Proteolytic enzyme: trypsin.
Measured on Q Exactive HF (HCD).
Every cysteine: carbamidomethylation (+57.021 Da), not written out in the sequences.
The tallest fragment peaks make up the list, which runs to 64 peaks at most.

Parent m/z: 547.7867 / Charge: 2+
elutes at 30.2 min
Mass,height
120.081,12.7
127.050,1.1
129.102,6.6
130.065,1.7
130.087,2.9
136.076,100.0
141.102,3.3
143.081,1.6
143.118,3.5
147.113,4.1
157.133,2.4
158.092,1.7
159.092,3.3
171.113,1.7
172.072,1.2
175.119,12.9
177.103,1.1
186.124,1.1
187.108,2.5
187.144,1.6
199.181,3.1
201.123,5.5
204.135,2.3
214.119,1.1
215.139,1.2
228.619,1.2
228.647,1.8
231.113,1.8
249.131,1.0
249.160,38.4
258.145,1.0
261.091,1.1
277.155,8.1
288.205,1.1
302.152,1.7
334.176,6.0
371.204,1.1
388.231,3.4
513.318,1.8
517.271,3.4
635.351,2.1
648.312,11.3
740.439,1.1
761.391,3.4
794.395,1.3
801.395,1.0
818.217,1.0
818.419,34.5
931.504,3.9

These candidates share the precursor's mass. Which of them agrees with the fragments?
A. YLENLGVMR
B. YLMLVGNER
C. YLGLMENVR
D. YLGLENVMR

Choice C, YLGLMENVR. Ion types: b and y; matched: 4 for A, 4 for B, 9 for C and 7 for D.

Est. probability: 0.99
Peak identities: 175.119 = y1 | 388.231 = y3 | 517.271 = y4 | 648.312 = y5 | 761.391 = y6 | 818.419 = y7 | 931.504 = y8 | 277.155 = b2 | 334.176 = b3 | 158.092 = y1-NH3 | 371.204 = y3-NH3 | 801.395 = y7-NH3 | 249.160 = a2 | 143.118 = internal LG-CO | 171.113 = internal LG | 186.124 = internal NV-CO | 214.119 = internal NV | 261.091 = internal ME | 302.152 = internal GLM | 136.076 = immonium Y